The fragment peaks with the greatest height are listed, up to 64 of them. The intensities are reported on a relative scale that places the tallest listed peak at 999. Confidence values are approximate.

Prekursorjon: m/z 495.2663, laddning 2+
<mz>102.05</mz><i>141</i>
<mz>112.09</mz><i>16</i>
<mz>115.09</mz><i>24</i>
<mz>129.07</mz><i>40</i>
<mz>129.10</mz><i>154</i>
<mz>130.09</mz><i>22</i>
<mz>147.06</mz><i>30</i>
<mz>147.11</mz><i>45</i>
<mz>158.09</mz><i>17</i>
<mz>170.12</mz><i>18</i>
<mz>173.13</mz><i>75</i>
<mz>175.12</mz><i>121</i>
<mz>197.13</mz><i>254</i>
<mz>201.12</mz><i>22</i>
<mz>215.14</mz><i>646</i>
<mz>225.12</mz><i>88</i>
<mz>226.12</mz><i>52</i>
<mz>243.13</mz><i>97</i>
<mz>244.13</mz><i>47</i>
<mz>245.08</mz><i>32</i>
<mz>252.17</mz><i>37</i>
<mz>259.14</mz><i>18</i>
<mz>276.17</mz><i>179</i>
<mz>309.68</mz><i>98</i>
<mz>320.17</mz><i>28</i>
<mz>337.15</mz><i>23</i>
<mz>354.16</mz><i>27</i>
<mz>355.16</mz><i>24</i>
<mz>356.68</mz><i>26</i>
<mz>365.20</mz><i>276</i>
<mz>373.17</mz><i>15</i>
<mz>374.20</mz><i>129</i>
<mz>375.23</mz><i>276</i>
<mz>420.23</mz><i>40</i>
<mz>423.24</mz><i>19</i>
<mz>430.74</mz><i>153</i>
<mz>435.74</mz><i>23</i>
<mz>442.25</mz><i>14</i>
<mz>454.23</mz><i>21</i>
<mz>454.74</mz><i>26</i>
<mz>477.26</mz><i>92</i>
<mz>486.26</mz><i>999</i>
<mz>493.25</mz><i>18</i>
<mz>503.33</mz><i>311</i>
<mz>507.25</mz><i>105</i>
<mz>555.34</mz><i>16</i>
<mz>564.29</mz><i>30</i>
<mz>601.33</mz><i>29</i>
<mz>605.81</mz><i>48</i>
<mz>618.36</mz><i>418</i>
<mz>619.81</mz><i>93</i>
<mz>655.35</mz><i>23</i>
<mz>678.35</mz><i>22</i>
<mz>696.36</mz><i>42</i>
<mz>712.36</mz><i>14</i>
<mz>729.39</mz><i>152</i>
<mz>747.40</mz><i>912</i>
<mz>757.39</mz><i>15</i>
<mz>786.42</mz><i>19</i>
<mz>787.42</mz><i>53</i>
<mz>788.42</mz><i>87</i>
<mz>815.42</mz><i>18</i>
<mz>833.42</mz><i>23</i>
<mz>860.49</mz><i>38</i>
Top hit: EIEDKVTR
Match confidence: 0.99
Alternatives: none found
Modifications: none | Mass error: -0.9 ppm | Share of listed intensity explained: 79% | Cleavages seen: 7 of 7 | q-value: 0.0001 | Taxon: Akkermansia muciniphila | Residues whose order the peaks leave open: none
Fragment assignments:
* 102.05 = a1
* 112.09 = imm. R-NH3
* 158.09 = y1-NH3
* 173.13 = int(VT-CO)
* 175.12 = y1
* 201.12 = int(VT)
* 215.14 = a2
* 225.12 = b2-H2O
* 243.13 = b2
* 244.13 = int(DK)
* 245.08 = int(ED)
* 252.17 = y4 2+
* 259.14 = y2-NH3
* 276.17 = y2
* 309.68 = y5 2+
* 354.16 = b3-H2O
* 355.16 = int(EDK-H2O)
* 365.20 = y6-H2O 2+
* 373.17 = int(EDK)
* 374.20 = y6 2+
* 375.23 = y3
* 430.74 = y7 2+
* 486.26 = prec-H2O 2+
* 503.33 = y4
* 601.33 = y5-NH3
* 618.36 = y5
* 696.36 = b6-H2O
* 729.39 = y6-H2O
* 747.40 = y6
* 787.42 = a7
* 815.42 = b7
* 860.49 = y7

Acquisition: The sample under study is from Akkermansia muciniphila ATCC BAA-835. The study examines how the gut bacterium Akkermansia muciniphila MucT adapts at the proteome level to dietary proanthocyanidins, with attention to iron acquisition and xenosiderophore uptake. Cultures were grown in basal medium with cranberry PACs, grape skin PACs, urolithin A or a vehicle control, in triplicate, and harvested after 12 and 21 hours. Experimental condition: strain: MucT (ATCC BAA-835); material: cells; medium: basal medium; treatment: vehicle control; time: 12 h. Digestion: trypsin. Run on Orbitrap Exploris 480, fragmented with HCD.